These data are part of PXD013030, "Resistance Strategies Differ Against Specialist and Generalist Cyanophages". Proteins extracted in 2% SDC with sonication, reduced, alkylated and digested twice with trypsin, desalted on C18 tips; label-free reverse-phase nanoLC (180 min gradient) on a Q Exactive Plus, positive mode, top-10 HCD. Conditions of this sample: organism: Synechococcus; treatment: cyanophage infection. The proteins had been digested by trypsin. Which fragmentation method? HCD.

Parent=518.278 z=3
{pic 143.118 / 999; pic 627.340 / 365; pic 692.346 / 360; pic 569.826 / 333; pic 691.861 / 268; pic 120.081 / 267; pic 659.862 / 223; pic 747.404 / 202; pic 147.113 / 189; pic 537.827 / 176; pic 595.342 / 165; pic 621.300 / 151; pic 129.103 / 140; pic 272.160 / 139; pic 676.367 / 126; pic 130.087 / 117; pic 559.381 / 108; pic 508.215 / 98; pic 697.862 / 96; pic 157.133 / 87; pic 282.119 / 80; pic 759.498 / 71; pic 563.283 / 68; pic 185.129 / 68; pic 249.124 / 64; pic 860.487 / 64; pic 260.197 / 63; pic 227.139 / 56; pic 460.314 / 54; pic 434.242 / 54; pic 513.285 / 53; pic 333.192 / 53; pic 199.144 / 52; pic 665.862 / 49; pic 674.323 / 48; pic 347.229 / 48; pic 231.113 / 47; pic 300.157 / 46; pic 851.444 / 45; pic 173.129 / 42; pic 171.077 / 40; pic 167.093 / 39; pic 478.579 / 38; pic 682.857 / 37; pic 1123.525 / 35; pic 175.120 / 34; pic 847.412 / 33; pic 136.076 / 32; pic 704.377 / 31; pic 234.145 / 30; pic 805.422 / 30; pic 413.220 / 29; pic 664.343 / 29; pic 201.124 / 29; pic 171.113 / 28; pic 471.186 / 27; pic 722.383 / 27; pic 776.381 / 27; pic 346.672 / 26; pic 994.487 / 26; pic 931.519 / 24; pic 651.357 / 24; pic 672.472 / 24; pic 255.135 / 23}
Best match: (cam)-LEDIRFPM(ox)AFIK (confidence 80%)
Marked peaks:
147.113,y1
260.197,y2
513.285,y8²⁺
569.826,y9²⁺
627.340,y10²⁺
691.861,y11²⁺
171.113,b1
300.157,b2
129.103,y1-H2O
130.087,y1-NH3
537.827,y9-CH4SO²⁺
595.342,y10-CH4SO²⁺
659.862,y11-CH4SO²⁺
682.857,y11-H2O²⁺
143.118,a1
272.160,a2
120.081,immonium F